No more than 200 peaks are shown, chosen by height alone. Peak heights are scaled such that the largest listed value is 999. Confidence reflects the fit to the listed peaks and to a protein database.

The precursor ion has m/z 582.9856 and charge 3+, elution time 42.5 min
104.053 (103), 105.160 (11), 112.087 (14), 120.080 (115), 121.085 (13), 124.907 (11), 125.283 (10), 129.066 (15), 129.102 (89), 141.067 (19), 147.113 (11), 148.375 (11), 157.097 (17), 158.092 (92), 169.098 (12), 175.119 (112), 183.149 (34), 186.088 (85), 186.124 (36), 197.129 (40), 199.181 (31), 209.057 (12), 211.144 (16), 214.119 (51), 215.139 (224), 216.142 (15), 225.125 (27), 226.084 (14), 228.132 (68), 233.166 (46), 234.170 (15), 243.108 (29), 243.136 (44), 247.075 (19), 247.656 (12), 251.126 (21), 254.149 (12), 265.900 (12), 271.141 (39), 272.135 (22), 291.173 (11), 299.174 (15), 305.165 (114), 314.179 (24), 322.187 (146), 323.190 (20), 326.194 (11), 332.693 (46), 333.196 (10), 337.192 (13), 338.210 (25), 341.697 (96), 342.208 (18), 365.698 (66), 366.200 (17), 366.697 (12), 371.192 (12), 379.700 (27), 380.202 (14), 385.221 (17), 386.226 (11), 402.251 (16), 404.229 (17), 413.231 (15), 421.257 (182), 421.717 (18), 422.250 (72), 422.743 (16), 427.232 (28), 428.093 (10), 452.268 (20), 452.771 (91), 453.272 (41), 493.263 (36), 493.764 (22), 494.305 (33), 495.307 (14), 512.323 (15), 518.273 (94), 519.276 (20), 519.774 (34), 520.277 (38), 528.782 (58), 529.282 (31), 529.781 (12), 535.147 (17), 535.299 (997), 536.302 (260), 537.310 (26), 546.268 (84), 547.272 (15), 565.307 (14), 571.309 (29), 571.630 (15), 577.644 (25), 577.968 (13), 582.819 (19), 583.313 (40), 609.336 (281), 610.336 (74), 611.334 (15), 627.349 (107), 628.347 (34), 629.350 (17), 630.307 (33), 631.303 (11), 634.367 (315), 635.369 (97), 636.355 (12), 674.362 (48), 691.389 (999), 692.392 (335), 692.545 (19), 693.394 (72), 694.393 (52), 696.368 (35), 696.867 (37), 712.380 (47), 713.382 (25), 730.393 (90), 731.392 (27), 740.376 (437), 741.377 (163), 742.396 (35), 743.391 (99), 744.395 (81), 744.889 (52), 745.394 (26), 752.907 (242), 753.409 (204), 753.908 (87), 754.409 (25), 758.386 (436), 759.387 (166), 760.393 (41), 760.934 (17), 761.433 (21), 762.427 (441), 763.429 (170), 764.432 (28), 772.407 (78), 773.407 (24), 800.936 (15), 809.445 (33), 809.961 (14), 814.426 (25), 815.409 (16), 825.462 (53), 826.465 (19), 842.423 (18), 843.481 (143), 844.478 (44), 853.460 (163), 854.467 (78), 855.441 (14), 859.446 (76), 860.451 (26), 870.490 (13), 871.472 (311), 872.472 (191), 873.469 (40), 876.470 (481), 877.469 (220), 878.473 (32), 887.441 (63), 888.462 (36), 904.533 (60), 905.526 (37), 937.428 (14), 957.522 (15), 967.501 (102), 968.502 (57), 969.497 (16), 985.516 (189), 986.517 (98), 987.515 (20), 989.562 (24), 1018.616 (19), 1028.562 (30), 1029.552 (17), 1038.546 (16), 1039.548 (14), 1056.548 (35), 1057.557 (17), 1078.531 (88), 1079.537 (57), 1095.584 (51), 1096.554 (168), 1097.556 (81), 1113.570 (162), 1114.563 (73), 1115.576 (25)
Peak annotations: y1 +R 175.12; y2 +F 322.19; y3 +V 421.26; y4 +N 535.30; y5 +V 634.37; y6 +G 691.39; y7 +A 762.43; y8 +N 876.47; y9 +I 989.56; y12++ +RDM 696.37; y13++ +L 752.91; y14++ +I 809.45; b2 +EI 243.14; b4 +LR 512.32; b5 +D 627.35; b5++ 314.18; b6 +M 758.39; b6++ 379.70; b7 +I 871.47; b8 +N 985.52; b8++ 493.26; b9 +A 1056.55; b9++ 528.78; b10 +G 1113.57; y1-NH3 158.09; y2-NH3 305.17; y3-NH3 404.23; y4-NH3 518.27; y6-NH3 674.36; y8-NH3 859.45; y14-NH3++ 800.94; b2-H2O 225.13; b3-H2O 338.21; b4-H2O 494.31; b4-H2O++ 247.66; b5-H2O 609.34; b6-H2O 740.38; b7-H2O 853.46; b7-H2O++ 427.23; b8-H2O 967.50; b9-H2O 1038.55; b9-H2O++ 519.77; b10-NH3 1096.55; a2 215.14; a6 730.39; a7 843.48; a8 957.52; a9 1028.56; int. AG 129.07; int. GV-CO 129.10; int. GV 157.10; int. NA 186.09; int. VN-CO 186.12; int. VN 214.12; int. IN 228.13; int. NAG 243.11; int. DM 247.08; int. GVN 271.14; int. RD 272.14; int. INA 299.17; int. LRD 385.22; Imm-M 104.05; Imm-R-NH3 112.09; Imm-F 120.08; Imm-F isotope 121.09; a2 isotope 216.14; y2 isotope 323.19; b6++ isotope 380.20; b8++ isotope 493.76; b4-H2O isotope 495.31; y4-NH3 isotope 519.28; b9-H2O++ isotope 520.28; b9++ isotope 529.28; b9++ 2nd isotope 529.78; y4 isotope 536.30; y4 2nd isotope 537.31; b5-H2O isotope 610.34; b5-H2O 2nd isotope 611.33; b5 isotope 628.35; b5 2nd isotope 629.35; y5 isotope 635.37; y6 isotope 692.39; y6 2nd isotope 693.39; y6 3rd isotope 694.39; y12++ isotope 696.87; a6 isotope 731.39; b6-H2O isotope 741.38; y13++ isotope 753.41; y13++ 2nd isotope 753.91; y13++ 3rd isotope 754.41; b6 isotope 759.39; b6 2nd isotope 760.39; y7 isotope 763.43; y7 2nd isotope 764.43; a7 isotope 844.48; b7-H2O isotope 854.47; y8-NH3 isotope 860.45; b7 isotope 872.47; b7 2nd isotope 873.47; y8 isotope 877.47; y8 2nd isotope 878.47; b8-H2O isotope 968.50; b8-H2O 2nd isotope 969.50; b8 isotope 986.52; b8 2nd isotope 987.52; b9-H2O isotope 1039.55; b9 isotope 1057.56; b10-NH3 isotope 1097.56
Plausible peptides:
1. EILRDMINAGVNVFR - 99%
Modified residues: none; Elemental formula: C76H127N23O22S; Error: +5.9 ppm; Matched intensity: 82%; Backbone bonds with an ion: 14 of 14; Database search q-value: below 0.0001; Protein: Pyruvate kinase (Celly_1256, F0RGQ5); Location: 21-35; Protein's organism: Cellulophaga lytica; Precursor neutral mass: 1745.935 Da; Residues the ladder does not order: none

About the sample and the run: The study's record names Cellulophaga lytica and Pseudosulfitobacter pseudonitzschiae. Sample conditions: material: cells from agar colonies; medium: RMAR agar (1.2% agar). The protease here was trypsin. Instrument and fragmentation method: Orbitrap Exploris 480, HCD.